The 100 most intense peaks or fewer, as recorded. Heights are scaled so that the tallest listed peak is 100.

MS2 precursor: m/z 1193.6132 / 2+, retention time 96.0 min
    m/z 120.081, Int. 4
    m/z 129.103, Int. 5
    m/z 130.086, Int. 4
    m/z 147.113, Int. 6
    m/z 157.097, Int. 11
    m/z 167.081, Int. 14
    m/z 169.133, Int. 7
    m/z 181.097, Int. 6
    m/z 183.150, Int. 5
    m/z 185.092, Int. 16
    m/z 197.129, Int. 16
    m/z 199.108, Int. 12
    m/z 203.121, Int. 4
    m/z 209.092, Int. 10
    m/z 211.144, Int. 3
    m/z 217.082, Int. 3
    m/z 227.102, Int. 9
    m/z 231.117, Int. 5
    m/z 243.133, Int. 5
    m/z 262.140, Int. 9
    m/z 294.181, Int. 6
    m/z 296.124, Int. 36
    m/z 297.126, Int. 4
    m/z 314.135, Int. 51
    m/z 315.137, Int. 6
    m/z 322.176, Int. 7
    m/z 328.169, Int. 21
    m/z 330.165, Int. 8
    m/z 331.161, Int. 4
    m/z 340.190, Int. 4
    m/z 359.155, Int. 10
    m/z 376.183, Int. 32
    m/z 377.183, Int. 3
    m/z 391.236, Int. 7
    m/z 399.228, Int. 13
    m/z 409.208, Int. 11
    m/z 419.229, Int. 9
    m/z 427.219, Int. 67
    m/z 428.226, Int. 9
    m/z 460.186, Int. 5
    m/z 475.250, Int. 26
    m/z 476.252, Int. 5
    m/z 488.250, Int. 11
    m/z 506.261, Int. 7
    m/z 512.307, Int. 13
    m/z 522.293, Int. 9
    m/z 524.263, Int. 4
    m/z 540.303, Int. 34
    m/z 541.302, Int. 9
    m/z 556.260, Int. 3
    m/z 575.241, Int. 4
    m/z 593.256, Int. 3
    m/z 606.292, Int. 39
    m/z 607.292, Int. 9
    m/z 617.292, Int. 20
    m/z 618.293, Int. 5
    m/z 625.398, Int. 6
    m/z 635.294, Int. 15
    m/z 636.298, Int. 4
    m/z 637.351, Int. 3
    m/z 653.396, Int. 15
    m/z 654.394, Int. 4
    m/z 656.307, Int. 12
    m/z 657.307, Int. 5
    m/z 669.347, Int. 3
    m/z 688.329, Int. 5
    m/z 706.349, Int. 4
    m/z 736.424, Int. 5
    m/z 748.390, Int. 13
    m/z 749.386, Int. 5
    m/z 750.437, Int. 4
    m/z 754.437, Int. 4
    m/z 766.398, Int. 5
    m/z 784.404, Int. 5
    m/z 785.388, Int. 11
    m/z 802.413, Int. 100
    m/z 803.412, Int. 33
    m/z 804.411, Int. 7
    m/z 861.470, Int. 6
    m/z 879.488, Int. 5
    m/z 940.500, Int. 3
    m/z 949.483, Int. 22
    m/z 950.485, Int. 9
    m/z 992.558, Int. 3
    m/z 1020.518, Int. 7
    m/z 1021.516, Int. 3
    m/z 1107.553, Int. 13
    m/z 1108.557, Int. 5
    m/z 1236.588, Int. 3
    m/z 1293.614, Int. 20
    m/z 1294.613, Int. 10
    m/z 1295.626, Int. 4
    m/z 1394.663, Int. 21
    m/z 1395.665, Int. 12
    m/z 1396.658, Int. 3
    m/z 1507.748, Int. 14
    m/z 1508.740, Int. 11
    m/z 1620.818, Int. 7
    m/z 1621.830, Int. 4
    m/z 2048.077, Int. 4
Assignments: 147.113: y1, 262.140: y2, 376.183: y3, 475.250: y4, 606.292: y5, 802.413: y7, 949.483: y8, 1020.518: y9, 1107.553: y10, 1236.588: y11, 1293.614: y12, 1394.663: y13, 1507.748: y14, 1620.818: y15, 227.102: b2, 340.190: b3, 766.398: b7, 879.488: b8, 992.558: b9, 129.103: y1-H2O, 130.086: y1-NH3, 359.155: y3-NH3, 688.329: y6-NH3, 784.404: y7-H2O, 785.388: y7-NH3, 209.092: b2-H2O, 322.176: b3-H2O, 419.229: b4-H2O, 506.261: b5-H2O, 748.390: b7-H2O, 861.470: b8-H2O, 199.108: a2, 157.097: internal-PS-CO, 167.081: internal-PS-H2O, 169.133: internal-PV-CO, 183.150: internal-PI-CO, 185.092: internal-PS, 197.129: internal-PV, 203.121: internal-VM-CO, 211.144: internal-PI, 217.082: internal-SE, 231.117: internal-VM, 243.133: internal-EL, 296.124: internal-PSE-H2O, 314.135: internal-PSE, 328.169: internal-PVM, 330.165: internal-SEL, 427.219: internal-IPSE, 460.186: internal-MVND, 540.303: internal-PSELL, 637.351: internal-PIPSEL, 656.307: internal-PVMVND, 120.081: immonium F, 297.126: internal-PSE-H2O+i, 315.137: internal-PSE+i, 377.183: y3+i, 428.226: internal-IPSE+i, 476.252: y4+i, 541.302: internal-PSELL+i, 607.292: y5+i, 657.307: internal-PVMVND+i, 749.386: b7-H2O+i, 803.412: y7+i, 804.411: y7+2i, 950.485: y8+i, 1021.516: y9+i, 1108.557: y10+i, 1294.613: y12+i, 1295.626: y12+2i, 1395.665: y13+i, 1396.658: y13+2i, 1508.740: y14+i, 1621.830: y15+i
Rank 1: EPIPSELLLTGESAFPVMVNDK - very high, 99%
Mods: none
Elemental formula: C107H172N24O35S
Precursor mass error: -0.8 ppm
Share of listed intensity explained: 83%
Backbone bonds with an ion: 16 of 21
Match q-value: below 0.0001
Species: Mus musculus
Precursor neutral mass: 2385.212 Da

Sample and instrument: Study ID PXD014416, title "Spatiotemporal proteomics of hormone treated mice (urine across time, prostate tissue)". Organism of origin: Mus musculus. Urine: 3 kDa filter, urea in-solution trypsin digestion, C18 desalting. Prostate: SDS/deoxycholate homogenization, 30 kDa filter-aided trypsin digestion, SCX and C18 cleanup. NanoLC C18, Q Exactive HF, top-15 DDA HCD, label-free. The sample: material: prostate; treatment: untreated; time: 8 weeks. Digestion protease: trypsin. Precursors were fragmented using HCD.